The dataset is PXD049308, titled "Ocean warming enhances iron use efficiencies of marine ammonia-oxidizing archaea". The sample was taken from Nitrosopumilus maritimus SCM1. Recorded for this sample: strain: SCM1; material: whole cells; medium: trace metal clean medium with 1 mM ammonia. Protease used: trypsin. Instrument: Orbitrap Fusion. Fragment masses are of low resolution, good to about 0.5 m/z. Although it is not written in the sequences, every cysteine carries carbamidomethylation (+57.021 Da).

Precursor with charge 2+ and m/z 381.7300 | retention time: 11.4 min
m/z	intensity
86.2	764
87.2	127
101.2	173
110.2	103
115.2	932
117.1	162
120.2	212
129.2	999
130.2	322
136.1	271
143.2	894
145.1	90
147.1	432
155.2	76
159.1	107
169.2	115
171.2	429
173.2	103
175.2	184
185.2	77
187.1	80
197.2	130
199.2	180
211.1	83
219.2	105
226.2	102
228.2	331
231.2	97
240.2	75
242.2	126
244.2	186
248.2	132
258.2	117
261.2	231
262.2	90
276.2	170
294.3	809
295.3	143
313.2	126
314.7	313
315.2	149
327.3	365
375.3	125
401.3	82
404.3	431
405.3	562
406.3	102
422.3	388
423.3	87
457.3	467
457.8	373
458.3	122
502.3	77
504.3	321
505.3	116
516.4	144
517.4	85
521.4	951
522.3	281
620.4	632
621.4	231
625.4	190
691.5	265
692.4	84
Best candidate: AAVVQFK
Estimated confidence: confident
Calculated monoisotopic mass: 761.4436 Da; Bonds covered: 6 of 6; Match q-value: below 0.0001; Protein: Nitrilase/cyanide hydratase and apolipoprotein N-acyltransferase (Nmar_1633, A9A651); Order not shown by the fragments: none
Peak assignments: 115.2 (a2+) | 120.2 (immonium F) | 129.2 (y1-H2O+) | 143.2 (b2+) | 147.1 (y1+) | 242.2 (b3+) | 261.2 (y4++) | 276.2 (y2-H2O+) | 294.3 (y2+) | 404.3 (y3-H2O+) | 422.3 (y3+) | 423.3 (y3+ iso1) | 521.4 (y4+) | 522.3 (y4+ iso1) | 620.4 (y5+) | 621.4 (y5+ iso1) | 691.5 (y6+) | 692.4 (y6+ iso1)